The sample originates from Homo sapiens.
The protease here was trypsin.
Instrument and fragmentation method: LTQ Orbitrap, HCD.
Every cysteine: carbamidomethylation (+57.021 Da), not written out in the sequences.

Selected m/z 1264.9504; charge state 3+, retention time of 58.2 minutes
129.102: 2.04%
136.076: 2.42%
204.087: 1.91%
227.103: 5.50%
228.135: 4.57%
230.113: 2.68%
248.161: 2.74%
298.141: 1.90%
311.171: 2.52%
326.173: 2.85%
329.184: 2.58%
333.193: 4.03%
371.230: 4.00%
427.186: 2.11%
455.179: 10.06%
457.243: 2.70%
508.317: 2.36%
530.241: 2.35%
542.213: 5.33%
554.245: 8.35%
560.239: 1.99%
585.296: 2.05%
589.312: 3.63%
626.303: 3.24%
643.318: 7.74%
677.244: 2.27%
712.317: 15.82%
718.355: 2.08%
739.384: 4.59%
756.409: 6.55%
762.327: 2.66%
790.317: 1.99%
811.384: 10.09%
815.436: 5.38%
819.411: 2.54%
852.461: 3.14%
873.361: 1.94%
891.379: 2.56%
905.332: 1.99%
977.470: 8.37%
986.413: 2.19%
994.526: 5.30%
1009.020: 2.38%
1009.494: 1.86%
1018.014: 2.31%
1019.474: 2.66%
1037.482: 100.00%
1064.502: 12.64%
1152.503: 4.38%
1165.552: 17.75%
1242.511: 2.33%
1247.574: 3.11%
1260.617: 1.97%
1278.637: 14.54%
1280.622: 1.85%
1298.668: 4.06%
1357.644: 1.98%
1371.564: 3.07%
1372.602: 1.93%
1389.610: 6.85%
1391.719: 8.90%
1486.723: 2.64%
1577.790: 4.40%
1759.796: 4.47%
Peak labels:
mz,ion
129.102,y1-H2O
136.076,imm Y
311.171,internal-INT-H2O
329.184,internal-INT
333.193,y2
457.243,internal-INTQ
530.241,internal-NTQW
560.239,b10 2+
589.312,y5
718.355,y6
819.411,y7
977.470,y9
1009.020,y18-NH3 2+
1064.502,y10
1165.552,y11
1260.617,y12-H2O
1278.637,y12
1391.719,y13
1577.790,y14
1759.796,b17
Best match: HSATTWSGQYVGGAEARINTQWLLTSGTTEANAWK
Confidence in the match: strong, 90%
Elemental formula: C167H250N48O54
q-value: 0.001
Source protein: Streptavidin (P22629)
Taxon: Streptomyces avidinii
Cleavage: one end was not made by the enzyme